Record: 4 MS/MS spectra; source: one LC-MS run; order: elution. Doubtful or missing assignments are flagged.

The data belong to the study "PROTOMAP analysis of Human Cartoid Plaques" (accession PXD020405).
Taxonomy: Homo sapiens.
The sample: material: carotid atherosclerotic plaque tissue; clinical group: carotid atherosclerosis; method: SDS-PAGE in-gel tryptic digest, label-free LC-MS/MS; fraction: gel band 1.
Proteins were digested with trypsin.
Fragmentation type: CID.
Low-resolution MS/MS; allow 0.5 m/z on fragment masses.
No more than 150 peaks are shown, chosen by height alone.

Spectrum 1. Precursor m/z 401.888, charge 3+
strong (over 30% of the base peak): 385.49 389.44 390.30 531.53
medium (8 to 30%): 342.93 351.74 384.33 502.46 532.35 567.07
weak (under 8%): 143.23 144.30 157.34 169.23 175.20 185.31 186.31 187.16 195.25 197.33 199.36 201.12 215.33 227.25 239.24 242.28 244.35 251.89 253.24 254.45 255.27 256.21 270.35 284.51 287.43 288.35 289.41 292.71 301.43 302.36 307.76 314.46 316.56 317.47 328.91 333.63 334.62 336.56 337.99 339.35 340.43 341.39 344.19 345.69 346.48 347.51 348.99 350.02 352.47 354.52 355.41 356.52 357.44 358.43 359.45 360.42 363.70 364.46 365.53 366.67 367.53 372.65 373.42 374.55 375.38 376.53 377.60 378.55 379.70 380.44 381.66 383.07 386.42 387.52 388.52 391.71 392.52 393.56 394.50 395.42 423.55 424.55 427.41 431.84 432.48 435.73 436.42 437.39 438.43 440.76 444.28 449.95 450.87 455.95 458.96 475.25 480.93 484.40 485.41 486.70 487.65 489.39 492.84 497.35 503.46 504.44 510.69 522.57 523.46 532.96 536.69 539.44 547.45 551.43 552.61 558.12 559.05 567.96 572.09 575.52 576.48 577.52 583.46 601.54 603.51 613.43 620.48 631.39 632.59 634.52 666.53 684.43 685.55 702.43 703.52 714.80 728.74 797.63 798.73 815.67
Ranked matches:
* AATH(cam)YTITIR - 0.75
Precursor neutral mass: 1202.642 Da
Identified fragments: 531.53 (y8^2); 389.44 (y3); 342.93 (b6-18^2); 502.46 (y4); 567.07 (y9^2); 351.74 (b6^2); 288.35 (y2); 251.89 (y4^2); 195.25 (y3^2); 702.43 (b6); 503.46 (y4 isotope); 684.43 (b6-18); 143.23 (b2); 175.20 (y1); 458.96 (b8^2); 685.55 (b6-18 isotope); 703.52 (b6 isotope)

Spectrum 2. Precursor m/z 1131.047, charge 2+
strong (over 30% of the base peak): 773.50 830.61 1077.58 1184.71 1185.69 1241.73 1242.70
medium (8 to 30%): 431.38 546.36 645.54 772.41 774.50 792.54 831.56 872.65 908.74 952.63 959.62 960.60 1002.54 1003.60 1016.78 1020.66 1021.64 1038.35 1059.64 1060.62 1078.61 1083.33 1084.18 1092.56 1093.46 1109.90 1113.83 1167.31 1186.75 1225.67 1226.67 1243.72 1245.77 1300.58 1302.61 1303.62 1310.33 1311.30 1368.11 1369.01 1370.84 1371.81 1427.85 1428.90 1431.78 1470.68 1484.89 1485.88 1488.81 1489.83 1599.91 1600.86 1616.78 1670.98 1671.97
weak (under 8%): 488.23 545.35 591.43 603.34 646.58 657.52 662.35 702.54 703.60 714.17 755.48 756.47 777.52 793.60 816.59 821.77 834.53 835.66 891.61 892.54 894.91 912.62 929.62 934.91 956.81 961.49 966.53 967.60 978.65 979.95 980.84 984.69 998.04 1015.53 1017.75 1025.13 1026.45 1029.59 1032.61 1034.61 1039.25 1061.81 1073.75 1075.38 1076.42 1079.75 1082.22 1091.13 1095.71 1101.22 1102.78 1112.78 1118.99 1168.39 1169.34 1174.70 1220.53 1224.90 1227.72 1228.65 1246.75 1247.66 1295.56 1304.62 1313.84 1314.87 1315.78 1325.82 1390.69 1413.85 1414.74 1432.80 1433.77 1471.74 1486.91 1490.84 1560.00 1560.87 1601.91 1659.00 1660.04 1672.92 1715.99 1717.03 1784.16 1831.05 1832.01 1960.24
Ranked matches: unassigned
Precursor neutral mass: 2260.079 Da

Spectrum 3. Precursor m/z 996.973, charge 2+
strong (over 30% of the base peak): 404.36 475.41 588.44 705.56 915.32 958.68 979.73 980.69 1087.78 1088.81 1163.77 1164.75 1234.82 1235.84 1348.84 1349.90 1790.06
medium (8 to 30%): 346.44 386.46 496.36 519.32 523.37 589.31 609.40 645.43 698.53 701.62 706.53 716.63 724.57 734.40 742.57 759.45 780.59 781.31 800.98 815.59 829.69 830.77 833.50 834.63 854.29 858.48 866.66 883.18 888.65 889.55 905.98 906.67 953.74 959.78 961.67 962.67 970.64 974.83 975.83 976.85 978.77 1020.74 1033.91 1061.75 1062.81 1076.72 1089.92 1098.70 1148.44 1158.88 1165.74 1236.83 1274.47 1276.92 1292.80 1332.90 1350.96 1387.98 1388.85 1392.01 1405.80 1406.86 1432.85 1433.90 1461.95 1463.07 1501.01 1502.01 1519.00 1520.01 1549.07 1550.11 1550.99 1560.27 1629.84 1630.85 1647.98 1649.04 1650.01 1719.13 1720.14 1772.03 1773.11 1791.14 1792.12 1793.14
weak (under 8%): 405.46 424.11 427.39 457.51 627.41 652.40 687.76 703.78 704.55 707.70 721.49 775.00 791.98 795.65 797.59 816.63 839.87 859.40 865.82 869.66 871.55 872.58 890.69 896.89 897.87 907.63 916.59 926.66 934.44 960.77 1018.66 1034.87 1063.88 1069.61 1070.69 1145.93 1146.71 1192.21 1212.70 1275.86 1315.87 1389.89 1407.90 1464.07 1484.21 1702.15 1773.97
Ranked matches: no confident match
Precursor neutral mass: 1991.931 Da

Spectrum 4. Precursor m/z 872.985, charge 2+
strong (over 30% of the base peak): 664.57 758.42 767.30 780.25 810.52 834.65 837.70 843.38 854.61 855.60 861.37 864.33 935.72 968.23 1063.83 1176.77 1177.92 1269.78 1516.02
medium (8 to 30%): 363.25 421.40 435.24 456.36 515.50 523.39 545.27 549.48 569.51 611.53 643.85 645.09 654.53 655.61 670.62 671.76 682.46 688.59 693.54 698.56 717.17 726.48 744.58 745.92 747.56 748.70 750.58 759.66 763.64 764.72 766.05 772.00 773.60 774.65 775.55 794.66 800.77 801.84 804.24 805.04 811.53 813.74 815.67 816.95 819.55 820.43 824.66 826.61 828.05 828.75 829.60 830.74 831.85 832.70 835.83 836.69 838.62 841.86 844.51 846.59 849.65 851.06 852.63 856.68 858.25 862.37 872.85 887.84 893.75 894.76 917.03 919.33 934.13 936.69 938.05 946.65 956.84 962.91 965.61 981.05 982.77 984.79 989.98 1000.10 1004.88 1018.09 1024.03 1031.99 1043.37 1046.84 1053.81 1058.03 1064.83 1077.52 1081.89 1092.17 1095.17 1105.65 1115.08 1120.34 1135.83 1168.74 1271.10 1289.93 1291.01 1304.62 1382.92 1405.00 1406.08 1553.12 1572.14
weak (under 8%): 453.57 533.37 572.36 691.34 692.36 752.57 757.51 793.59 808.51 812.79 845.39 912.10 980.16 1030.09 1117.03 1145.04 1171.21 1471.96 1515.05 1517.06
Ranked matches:
* LVQN(deam)IIQTAVDQFVR - 0.90
* LVQ(deam)NIIQTAVDQFVR - 0.10
Formula: C78H129N21O24; Organism: Homo sapiens; Precursor neutral mass: 1743.955 Da
Identified fragments under the best match: 767.30 (y13^2); 1176.77 (y10); 1063.83 (y9); 935.72 (y8); 834.65 (y7); 1516.02 (y13-17); 1177.92 (y10 isotope); 664.57 (y5); 810.52 (b7); 864.33 (prec-18^2); 763.64 (y6); 549.48 (y4); 893.75 (b8-18); 982.77 (b9); 835.83 (y7 isotope); 936.69 (y8 isotope); 811.53 (b7 isotope); 1081.89 (b10); 1405.00 (y12); 569.51 (b5); 764.72 (y6 isotope); 421.40 (y3); 456.36 (b4); 1289.93 (y11); 894.76 (b8-18 isotope); 1471.96 (b13); 1517.06 (y13-17 isotope); 793.59 (b7-17); 1515.05 (y13-18)